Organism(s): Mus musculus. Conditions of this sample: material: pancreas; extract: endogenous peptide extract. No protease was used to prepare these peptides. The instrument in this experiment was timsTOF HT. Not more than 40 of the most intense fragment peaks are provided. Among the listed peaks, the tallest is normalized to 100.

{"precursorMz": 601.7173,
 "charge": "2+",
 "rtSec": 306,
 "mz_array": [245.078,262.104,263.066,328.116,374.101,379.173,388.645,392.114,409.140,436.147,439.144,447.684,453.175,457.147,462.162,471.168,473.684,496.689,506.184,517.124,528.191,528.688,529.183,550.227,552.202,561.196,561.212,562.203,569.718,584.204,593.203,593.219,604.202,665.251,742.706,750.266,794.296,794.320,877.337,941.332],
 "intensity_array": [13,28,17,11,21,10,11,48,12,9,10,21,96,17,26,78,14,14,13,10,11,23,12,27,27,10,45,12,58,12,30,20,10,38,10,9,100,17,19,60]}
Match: AHEDPDEM[Oxidation]NE (confidence 99%)
Mods: oxidation on M8; Calculated monoisotopic mass: 1201.4193 Da; Bond coverage: 6 of 9; Protein: Pro-glucagon (Gcg, P55095); Position in protein: 40-49; Observed mass: 1201.420 Da; Residues the ladder does not order: A1-D4
Peaks accounted for:
mz,ion
245.078,y2-NH3
262.104,y2
328.116,int(DPD)
388.645,b7-H2O²⁺
392.114,y3-NH3
409.140,y3
453.175,b4
462.162,b8-H2O²⁺
471.168,b8²⁺
528.191,b9²⁺
550.227,b5
569.718,p-CH4SO²⁺
593.203,p-NH3²⁺
665.251,b6
750.266,y6
794.296,b7
877.337,b8-CH4SO
941.332,b8